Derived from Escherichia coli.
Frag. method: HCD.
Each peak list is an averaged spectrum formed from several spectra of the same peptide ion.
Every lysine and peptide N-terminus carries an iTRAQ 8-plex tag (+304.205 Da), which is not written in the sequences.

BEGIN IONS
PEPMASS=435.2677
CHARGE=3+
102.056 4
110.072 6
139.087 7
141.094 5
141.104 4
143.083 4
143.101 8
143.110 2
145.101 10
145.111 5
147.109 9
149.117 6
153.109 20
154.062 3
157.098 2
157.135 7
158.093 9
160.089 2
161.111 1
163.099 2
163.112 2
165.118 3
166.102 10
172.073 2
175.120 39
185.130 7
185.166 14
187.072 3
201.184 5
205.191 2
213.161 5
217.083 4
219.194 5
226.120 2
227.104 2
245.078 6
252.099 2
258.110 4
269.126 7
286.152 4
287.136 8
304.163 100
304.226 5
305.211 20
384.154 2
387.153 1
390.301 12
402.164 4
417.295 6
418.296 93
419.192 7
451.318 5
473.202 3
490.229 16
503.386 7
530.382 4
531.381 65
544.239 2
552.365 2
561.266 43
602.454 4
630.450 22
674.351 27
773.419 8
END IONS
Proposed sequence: ILVIAADER (firm, 99%)
PTMs: only the fixed ones; Elemental formula: C51[13C]7H102N15[15N]O17; Calculated monoisotopic mass: 1302.7814 Da; Organism: Escherichia coli
Fragment matches:
102.06  imm. E
143.08  internal-AA
157.14  internal-IA-CO
158.09  y1-NH3
175.12  y1
185.13  internal-IA
185.17  internal-LV-CO
187.07  internal-AD
213.16  internal-LV
217.08  internal-DE-CO
245.08  internal-DE
258.11  internal-AAD
286.15  y2-H2O
287.14  y2-NH3
304.16  y2
305.21  tag ion
387.15  internal-AADE
390.30  a1
402.16  y3-NH3
418.30  b1
419.19  y3
473.20  y4-NH3
490.23  y4
503.39  a2
531.38  b2
544.24  y5-NH3
561.27  y5
602.45  a3
630.45  b3
674.35  y6
773.42  y7